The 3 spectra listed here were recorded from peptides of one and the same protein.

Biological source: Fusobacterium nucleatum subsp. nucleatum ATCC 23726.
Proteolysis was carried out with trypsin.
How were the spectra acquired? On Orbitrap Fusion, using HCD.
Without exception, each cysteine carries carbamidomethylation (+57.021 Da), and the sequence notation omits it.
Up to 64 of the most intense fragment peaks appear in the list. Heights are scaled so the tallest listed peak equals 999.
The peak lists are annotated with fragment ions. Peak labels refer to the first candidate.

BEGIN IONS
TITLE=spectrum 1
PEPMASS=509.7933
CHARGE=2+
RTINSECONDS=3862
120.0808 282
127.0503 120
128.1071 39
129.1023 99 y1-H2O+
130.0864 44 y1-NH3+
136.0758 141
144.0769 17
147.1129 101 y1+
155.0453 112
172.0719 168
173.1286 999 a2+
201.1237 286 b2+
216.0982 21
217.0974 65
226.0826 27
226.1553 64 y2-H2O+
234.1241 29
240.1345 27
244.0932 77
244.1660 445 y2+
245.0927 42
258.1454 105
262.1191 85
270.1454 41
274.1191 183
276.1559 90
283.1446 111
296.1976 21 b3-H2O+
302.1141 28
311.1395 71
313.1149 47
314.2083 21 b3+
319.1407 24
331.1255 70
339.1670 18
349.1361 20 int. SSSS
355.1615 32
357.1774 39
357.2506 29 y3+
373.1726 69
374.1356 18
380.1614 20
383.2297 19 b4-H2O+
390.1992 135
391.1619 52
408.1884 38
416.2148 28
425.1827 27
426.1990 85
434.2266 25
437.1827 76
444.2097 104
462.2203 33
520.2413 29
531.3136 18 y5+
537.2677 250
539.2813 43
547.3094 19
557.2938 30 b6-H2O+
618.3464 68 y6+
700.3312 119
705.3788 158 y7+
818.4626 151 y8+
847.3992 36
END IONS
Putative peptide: SILSSSSIPK [99%]
Likely also present: GNFYFNEK (2+), giving b2+ 172.0719, y2+ 276.1559, b3+ 319.1407, y3+ 390.1992, y4+ 537.2677, y5+ 700.3312, y6+ 847.3992

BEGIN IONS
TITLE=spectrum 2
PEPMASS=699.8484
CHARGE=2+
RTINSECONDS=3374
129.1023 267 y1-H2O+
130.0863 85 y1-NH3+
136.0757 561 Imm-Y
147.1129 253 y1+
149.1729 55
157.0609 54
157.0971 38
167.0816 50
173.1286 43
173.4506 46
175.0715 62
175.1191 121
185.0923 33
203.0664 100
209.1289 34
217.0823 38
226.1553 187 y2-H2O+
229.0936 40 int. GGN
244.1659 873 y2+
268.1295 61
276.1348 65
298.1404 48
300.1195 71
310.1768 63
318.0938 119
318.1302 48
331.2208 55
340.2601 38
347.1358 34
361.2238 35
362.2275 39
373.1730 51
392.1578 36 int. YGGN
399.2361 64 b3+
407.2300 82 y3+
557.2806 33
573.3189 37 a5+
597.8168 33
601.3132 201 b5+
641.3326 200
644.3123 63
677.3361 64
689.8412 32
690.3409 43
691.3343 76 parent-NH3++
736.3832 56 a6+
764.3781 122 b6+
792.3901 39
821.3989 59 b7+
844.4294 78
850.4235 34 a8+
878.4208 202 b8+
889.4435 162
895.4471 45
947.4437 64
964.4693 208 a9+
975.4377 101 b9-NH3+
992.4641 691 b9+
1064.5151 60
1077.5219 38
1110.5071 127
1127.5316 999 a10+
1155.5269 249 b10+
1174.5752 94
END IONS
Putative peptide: RLEAMYGGNYPK [99%]

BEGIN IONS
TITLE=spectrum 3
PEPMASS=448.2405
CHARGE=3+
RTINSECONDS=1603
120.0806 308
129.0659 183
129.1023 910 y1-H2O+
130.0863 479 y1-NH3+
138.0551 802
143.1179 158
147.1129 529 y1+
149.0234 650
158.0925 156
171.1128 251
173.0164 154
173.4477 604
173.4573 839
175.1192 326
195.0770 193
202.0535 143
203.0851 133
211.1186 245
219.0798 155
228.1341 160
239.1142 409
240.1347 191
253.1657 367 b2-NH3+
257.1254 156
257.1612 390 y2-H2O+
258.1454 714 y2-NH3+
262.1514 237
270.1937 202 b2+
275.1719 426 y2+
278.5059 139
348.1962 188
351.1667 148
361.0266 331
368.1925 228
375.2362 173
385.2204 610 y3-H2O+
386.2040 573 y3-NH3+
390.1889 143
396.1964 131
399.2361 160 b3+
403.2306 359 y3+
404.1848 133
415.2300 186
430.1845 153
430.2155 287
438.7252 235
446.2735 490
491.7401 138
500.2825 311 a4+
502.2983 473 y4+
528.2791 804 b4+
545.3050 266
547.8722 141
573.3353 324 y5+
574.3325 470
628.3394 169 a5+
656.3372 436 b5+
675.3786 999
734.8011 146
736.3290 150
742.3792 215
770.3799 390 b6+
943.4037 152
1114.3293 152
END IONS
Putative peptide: IREEQNAVQQK [99%]

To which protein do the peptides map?
Uncharacterized protein (HMPREF0397_0595, D5RBL0).

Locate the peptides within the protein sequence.
RLEAMYGGNYPK (77-88), IREEQNAVQQK (107-117), SILSSSSIPK (131-140).

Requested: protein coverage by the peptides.
The peptides cover 33 of the 177 residues, i.e. 19%.